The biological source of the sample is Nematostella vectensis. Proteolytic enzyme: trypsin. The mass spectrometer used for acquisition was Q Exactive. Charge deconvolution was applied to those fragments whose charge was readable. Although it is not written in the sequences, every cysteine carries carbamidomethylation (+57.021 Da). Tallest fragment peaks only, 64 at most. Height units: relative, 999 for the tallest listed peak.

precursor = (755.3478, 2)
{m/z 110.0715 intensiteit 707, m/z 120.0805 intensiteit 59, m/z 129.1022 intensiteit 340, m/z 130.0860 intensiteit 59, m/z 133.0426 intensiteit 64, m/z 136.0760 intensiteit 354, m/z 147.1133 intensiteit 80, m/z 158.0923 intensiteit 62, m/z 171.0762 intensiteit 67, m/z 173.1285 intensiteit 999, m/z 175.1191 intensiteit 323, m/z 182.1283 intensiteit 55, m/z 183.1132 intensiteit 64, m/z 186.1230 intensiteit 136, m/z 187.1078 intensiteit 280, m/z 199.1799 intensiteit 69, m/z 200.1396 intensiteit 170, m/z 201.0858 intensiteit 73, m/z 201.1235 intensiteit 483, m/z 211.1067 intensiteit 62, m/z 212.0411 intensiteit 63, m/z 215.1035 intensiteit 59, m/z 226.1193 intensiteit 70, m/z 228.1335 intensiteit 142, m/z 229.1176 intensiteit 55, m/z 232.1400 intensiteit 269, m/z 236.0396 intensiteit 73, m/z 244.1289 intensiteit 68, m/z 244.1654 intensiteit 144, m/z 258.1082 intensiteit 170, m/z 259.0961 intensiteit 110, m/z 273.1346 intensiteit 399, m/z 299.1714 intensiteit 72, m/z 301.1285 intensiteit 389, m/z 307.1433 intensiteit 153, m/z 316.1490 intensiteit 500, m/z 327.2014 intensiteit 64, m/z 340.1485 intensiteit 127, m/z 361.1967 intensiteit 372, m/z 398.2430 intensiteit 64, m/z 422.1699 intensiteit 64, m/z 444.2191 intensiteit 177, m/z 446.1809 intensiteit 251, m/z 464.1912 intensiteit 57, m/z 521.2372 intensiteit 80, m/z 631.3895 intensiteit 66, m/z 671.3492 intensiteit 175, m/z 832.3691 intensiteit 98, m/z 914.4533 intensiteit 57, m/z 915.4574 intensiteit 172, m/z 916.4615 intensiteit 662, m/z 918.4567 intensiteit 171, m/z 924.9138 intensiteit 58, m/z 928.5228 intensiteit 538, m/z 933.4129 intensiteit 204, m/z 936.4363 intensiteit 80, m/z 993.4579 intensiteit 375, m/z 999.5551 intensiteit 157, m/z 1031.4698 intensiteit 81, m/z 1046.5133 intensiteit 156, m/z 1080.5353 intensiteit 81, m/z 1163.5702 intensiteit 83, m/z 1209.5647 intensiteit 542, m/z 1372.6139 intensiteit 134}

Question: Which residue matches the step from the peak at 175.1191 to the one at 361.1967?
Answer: The spacing of 186.0776 matches tryptophan (W), whose residue mass is 186.0793.

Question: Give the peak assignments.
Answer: 110.07 immonium H | 136.08 immonium Y | 158.09 y1-17 | 175.12 y1 | 273.13 a2 | 301.13 b2 | 361.20 y2 | 446.18 b3-18 | 464.19 b3 | 933.41 y8 | 1046.51 y9 | 1209.56 y10 | 1372.61 y11

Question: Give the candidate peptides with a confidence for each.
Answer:
- HYYLGSANQDWR, 99%

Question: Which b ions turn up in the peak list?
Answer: b2 and b3.

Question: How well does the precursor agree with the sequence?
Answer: With a calculated m/z of 755.3471, the error comes to +0.9 ppm.